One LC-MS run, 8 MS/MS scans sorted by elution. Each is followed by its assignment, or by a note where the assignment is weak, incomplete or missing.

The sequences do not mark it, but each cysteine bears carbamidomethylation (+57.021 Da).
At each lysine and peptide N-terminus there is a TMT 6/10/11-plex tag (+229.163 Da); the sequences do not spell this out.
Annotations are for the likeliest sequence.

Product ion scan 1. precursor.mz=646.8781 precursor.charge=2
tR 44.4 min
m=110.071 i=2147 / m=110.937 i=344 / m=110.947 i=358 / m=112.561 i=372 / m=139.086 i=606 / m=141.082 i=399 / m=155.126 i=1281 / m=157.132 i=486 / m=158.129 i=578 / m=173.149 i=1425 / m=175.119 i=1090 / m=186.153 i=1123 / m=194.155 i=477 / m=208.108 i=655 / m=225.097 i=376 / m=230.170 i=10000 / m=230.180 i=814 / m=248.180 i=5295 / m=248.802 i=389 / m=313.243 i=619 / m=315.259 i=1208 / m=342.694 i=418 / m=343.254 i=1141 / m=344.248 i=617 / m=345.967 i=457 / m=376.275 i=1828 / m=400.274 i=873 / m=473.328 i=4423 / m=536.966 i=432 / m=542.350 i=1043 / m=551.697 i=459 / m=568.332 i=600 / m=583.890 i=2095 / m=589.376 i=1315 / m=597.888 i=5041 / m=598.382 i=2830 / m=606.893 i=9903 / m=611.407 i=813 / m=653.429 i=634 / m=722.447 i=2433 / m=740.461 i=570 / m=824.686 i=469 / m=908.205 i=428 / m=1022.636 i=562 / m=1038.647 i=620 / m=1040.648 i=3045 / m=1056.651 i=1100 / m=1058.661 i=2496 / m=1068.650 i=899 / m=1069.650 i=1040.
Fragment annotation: 376.275 y1 +K, 473.328 y2 +P, 343.254 b1 +L, 400.274 b2 +G, 653.429 b4 +PR, 542.350 y3-H3PO4, 722.447 b5-H3PO4, 315.259 a1, 597.888 p-H3PO4^2, 230.170 intact tag
Peptide call: LGPRS(+79.97)PK
Match confidence: good, 85%
Other contenders: n/a
Source protein: Coiled-coil domain-containing protein 71 (CCDC71, Q8IV32) | Position in protein: 407-413 | Order taken from the database: P3-R4

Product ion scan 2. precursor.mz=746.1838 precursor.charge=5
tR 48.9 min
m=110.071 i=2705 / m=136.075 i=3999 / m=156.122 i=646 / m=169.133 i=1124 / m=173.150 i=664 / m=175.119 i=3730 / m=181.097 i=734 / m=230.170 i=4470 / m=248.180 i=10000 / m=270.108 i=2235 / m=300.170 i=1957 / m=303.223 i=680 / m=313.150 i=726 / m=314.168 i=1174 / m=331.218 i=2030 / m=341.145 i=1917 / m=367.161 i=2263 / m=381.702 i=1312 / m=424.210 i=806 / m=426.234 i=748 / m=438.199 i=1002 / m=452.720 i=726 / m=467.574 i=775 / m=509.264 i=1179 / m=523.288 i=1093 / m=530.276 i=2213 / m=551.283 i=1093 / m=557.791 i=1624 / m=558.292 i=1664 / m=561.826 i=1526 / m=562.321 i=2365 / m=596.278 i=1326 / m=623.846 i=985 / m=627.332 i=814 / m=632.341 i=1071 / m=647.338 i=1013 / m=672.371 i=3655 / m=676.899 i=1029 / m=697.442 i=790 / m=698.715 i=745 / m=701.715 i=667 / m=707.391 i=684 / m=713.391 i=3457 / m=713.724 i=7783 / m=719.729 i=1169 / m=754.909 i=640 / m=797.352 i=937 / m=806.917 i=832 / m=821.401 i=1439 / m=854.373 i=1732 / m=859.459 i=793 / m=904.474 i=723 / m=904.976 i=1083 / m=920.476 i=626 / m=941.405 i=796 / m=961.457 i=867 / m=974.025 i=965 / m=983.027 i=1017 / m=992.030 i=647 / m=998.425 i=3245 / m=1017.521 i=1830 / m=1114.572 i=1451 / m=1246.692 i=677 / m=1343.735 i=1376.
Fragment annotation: none made
Peptide call: no confident match

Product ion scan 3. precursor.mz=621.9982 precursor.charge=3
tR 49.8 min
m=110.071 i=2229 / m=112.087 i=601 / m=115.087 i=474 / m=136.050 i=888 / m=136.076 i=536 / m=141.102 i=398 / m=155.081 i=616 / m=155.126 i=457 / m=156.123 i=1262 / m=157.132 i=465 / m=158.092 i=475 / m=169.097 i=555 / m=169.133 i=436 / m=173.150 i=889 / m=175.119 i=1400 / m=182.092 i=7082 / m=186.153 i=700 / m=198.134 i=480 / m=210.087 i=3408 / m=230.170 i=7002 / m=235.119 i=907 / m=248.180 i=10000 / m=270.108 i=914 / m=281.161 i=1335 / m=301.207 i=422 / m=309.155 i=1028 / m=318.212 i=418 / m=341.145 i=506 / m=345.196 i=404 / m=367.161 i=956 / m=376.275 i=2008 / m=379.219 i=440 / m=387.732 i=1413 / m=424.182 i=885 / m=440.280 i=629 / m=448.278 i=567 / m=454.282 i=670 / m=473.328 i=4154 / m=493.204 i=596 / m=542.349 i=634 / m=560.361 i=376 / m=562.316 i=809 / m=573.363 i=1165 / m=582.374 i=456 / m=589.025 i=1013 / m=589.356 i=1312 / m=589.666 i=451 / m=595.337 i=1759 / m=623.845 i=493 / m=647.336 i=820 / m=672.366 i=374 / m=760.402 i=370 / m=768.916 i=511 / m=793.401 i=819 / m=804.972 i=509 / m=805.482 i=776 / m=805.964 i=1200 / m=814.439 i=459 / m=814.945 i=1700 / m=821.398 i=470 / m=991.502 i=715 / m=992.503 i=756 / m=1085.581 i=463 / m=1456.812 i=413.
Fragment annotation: none made
Peptide call: not identified

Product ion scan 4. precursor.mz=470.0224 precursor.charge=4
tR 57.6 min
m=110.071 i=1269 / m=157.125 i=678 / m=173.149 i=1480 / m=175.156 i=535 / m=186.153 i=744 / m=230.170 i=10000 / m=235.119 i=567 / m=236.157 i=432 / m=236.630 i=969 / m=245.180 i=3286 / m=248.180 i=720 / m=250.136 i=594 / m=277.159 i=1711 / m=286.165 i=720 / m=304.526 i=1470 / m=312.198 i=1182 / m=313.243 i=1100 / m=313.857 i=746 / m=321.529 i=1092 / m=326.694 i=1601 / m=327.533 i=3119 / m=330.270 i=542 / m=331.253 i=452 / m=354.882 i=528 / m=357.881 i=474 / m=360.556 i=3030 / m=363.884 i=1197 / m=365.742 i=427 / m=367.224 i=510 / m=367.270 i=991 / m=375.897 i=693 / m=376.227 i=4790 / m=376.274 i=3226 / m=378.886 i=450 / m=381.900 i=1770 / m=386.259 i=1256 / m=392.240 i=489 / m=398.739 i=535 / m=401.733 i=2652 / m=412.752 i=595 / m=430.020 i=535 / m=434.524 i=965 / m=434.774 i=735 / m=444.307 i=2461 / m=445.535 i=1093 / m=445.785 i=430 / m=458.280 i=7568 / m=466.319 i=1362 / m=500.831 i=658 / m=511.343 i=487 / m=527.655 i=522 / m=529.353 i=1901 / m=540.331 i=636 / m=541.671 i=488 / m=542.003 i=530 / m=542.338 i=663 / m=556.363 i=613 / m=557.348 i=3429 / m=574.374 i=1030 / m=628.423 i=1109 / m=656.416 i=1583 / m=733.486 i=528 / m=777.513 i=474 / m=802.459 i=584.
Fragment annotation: none made
Peptide call: none found

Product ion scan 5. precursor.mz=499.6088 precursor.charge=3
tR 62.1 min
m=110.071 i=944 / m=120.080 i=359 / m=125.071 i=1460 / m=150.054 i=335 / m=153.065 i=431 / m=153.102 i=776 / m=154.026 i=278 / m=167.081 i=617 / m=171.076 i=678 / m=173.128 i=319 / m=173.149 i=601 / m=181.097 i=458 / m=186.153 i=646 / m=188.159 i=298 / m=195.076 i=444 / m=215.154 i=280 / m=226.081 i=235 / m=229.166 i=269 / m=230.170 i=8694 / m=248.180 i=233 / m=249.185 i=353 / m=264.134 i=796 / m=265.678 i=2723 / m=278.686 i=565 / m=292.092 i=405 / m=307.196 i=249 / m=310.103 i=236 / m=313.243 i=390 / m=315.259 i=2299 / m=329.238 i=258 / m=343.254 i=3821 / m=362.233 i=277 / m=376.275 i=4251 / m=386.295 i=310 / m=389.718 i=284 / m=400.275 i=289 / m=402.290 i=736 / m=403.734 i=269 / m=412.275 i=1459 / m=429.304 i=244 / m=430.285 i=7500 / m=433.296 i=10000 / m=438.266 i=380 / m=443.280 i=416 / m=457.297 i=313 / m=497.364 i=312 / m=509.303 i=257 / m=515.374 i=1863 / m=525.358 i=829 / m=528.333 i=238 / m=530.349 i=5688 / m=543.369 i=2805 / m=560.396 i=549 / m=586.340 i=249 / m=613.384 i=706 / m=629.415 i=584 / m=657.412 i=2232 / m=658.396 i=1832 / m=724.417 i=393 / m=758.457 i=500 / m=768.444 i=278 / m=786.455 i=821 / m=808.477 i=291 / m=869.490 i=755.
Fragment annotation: none made
Peptide call: no reliable match

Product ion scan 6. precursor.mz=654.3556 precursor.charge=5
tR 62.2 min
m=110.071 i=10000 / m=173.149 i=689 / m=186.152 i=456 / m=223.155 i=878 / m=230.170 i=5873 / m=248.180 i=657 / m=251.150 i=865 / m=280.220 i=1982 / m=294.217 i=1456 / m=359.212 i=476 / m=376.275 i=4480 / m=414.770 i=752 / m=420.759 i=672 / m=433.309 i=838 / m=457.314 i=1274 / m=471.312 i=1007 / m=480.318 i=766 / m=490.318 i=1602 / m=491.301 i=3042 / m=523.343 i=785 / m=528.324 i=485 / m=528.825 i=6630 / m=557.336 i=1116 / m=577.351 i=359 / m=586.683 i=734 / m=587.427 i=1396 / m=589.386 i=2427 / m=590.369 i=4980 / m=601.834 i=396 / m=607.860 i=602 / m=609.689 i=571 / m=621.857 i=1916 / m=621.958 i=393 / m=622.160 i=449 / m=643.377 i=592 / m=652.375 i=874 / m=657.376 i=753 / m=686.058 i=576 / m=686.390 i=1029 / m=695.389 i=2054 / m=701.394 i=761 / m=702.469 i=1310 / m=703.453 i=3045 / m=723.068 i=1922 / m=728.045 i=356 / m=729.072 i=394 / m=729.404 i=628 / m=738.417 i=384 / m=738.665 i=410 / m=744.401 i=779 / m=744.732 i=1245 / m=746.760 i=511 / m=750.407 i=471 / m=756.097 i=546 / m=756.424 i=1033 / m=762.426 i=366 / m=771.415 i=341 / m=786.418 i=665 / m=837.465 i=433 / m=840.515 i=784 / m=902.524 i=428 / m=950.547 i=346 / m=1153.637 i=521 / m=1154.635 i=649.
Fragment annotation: none made
Peptide call: unidentified

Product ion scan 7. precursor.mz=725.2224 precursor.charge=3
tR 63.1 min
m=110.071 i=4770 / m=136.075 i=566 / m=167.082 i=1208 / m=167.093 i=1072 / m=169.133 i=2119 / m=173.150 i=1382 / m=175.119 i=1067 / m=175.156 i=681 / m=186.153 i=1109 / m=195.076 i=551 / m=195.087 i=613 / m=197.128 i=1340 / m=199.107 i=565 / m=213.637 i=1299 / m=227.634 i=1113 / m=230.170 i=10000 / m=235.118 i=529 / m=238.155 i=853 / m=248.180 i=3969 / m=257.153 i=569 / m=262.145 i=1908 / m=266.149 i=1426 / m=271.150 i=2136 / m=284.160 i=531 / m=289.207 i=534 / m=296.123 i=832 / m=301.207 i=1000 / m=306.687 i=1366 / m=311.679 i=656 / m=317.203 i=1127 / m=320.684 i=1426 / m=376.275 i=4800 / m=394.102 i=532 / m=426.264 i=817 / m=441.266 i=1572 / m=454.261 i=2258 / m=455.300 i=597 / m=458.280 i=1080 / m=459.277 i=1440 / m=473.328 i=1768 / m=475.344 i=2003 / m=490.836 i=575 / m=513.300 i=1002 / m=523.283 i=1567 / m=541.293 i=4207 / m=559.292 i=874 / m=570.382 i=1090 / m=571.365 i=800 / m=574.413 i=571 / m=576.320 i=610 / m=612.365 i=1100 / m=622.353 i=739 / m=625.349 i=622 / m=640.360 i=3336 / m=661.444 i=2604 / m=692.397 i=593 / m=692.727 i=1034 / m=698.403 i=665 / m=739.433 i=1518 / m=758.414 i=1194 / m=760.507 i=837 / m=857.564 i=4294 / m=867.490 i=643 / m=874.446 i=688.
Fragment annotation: none made
Peptide call: no peptide assigned

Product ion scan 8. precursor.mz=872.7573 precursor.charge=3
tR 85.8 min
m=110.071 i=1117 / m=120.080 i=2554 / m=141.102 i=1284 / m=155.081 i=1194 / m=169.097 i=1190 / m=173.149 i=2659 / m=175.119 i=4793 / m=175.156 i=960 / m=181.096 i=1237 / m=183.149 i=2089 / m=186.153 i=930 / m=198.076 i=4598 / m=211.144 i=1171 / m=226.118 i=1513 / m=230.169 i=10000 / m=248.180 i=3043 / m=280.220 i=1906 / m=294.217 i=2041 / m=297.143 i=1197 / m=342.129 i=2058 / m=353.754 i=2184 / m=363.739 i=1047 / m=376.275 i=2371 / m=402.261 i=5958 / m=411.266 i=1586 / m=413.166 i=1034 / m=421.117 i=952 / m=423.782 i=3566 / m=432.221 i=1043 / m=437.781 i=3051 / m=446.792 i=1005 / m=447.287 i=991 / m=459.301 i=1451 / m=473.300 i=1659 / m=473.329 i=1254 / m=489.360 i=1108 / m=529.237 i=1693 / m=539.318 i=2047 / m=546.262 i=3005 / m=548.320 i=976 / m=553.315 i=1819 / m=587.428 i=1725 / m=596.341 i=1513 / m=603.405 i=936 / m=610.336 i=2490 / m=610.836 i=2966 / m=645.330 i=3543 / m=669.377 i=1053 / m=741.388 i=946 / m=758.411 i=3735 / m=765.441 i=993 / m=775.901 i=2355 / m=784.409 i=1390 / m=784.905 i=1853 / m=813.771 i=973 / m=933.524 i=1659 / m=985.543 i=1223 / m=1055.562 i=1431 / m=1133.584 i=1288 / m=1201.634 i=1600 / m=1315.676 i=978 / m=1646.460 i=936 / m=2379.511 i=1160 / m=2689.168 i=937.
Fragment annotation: 175.119 y1 +R, 432.221 y3 +QE, 546.262 y4 +N, 645.330 y5 +V, 758.411 y6 +L, 985.543 y8 +NI, 587.428 b1 +K, 294.217 b1^2, 529.237 y4-NH3, 741.388 y6-NH3, 1201.634 y10-H3PO4, 1315.676 y11-H3PO4, 402.261 b3-H3PO4^2, 437.781 b4-H3PO4^2, 473.300 b5-H3PO4^2, 553.315 b6-H3PO4^2, 610.336 b7-H3PO4^2, 120.080 imm F, 230.169 intact tag, 610.836 b7-H3PO4^2 13C
Peptide call: KFS(+79.97)AACNFS(+79.97)NILVNQER
Match confidence: firm, 99%
Other contenders: n/a
Source protein: Endonuclease/exonuclease/phosphatase family domain-containing protein 1 (EEPD1, Q7L9B9) | Position in protein: 23-39 | Order taken from the database: F2-S9, N10-I11, Q15-E16

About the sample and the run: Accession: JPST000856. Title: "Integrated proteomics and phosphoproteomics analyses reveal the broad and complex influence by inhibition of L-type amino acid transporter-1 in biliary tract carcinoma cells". Sample from Homo sapiens. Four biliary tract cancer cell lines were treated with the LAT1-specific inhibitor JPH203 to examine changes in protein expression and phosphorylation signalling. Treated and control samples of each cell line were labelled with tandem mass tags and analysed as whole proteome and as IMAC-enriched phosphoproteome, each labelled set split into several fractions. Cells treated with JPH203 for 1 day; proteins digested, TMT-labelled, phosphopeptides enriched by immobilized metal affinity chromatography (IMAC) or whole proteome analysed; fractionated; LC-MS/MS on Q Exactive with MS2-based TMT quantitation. The sample: strain: HuCCT1; material: biliary tract cancer cells; extract: IMAC phosphopeptide enrichment. Peptides were generated by digestion with trypsin. Source instrument: Q Exactive.